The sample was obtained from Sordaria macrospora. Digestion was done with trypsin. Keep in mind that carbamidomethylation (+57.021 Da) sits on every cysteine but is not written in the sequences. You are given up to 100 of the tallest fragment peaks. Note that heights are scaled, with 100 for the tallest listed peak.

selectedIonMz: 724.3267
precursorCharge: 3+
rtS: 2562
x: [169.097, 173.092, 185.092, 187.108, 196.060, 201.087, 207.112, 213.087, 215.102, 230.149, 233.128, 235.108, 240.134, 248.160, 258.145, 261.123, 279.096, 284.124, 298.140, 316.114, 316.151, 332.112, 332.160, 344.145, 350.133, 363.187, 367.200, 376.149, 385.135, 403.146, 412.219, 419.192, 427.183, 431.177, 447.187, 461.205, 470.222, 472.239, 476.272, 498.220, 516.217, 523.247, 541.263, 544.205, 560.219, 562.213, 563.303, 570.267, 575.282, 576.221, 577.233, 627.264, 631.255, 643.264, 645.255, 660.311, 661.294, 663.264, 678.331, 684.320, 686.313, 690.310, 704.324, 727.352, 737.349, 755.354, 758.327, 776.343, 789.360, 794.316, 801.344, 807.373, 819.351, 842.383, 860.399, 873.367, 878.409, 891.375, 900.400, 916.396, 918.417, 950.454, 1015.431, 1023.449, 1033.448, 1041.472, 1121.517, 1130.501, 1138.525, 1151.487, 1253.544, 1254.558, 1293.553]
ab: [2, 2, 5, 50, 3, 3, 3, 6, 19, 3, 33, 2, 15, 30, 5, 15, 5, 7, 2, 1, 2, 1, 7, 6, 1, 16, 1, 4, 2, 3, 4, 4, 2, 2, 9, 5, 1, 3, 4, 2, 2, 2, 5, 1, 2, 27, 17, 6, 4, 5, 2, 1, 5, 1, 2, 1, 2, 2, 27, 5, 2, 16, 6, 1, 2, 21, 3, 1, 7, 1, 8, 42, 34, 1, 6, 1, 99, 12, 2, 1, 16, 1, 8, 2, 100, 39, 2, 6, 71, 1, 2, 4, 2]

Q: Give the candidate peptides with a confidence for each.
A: DVEKPDAYDPYAEDSIDTK - 99%

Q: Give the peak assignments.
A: {"y(3)-H2O 2+": 173.092, "internal PD-CO": 185.092, "a(2)": 187.108, "internal AE": 201.087, "internal AY-CO": 207.112, "internal PD": 213.087, "b(2)": 215.102, "y(2)-H2O": 230.149, "internal PY-CO": 233.128, "internal AY": 235.108, "internal EK-H2O": 240.134, "y(2)": 248.160, "internal EK": 258.145, "internal PY": 261.123, "internal YD": 279.096, "internal PDA": 284.124, "internal AED": 316.114, "a(3)": 316.151, "internal PYA": 332.160, "b(3)": 344.145, "internal DAY": 350.133, "y(3)": 363.187, "internal YDP": 376.149, "internal AEDS": 403.146, "internal KPDA": 412.219, "internal DSID": 431.177, "internal PDAY": 447.187, "internal PYAE": 461.205, "internal EKPD": 470.222, "b(4)": 472.239, "y(4)": 476.272, "internal PDAYD": 562.213, "y(5)": 563.303, "internal PYAEDS": 663.264, "y(6)": 678.331, "b(6)": 684.320, "b(7)-H2O": 737.349, "b(7)": 755.354, "y(7)-H2O": 789.360, "y(7)": 807.373, "y(8)-H2O": 860.399, "y(8)": 878.409, "b(8)": 918.417, "b(9)-H2O": 1015.431, "b(9)": 1033.448, "y(9)": 1041.472, "b(10)": 1130.501, "y(10)": 1138.525, "y(11)": 1253.544, "b(11)": 1293.553}

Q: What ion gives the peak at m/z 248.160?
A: m/z 248.160 is identified as y(2), representing the last 2 residues (TK), charge 1+.

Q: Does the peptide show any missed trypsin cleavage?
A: Zero missed sites.